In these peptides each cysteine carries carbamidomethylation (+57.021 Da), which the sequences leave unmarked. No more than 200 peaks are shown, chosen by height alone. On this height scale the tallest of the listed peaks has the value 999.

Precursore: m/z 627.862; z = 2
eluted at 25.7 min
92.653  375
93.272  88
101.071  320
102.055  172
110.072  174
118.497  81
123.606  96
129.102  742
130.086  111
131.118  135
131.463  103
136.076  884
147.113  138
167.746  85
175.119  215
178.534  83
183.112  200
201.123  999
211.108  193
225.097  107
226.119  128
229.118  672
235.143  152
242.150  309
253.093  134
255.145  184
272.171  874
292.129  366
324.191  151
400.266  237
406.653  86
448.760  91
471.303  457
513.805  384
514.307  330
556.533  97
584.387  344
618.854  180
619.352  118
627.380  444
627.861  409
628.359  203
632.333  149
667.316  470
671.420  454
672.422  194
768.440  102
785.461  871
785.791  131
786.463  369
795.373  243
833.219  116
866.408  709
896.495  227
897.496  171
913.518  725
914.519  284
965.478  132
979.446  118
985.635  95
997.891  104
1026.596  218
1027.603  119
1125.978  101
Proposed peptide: EVLQNSLAKPR
How sure: high
Alternatives: -
Modified residues: none
Formula: C54H95N17O17
Calculated monoisotopic mass: 1253.7092 Da
Backbone bonds with an ion: 9 of 10
Protein match: Ribosomal protein (RPL10A, A0A671YH18)
Taxon: Sparus aurata
Labelled peaks: 175.12 [y1], 272.17 [y2], 400.27 [y3], 471.30 [y4], 584.39 [y5], 671.42 [y6], 785.46 [y7], 913.52 [y8], 1026.60 [y9], 513.81 [y9^2+], 229.12 [b2], 255.15 [y2-NH3], 768.44 [y7-NH3], 896.50 [y8-NH3], 211.11 [b2-H2O], 324.19 [b3-H2O], 102.06 [a1], 201.12 [a2], 618.85 [prec-H2O^2+], 627.86 [prec^2+], 242.15 [int(LQ)], 101.07 [Imm-Q], 514.31 [y9^2+ 13C], 619.35 [prec-H2O^2+ 13C], 628.36 [prec^2+ 13C], 672.42 [y6 13C], 786.46 [y7 13C], 897.50 [y8-NH3 13C], 914.52 [y8 13C], 1027.60 [y9 13C]

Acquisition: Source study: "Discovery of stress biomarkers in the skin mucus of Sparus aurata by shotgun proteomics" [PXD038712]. The sample originates from Sparus aurata. Recorded for this sample: material: skin mucus; treatment: hypoxia. The protein sample was treated with trypsin for digestion. Acquired on Q Exactive.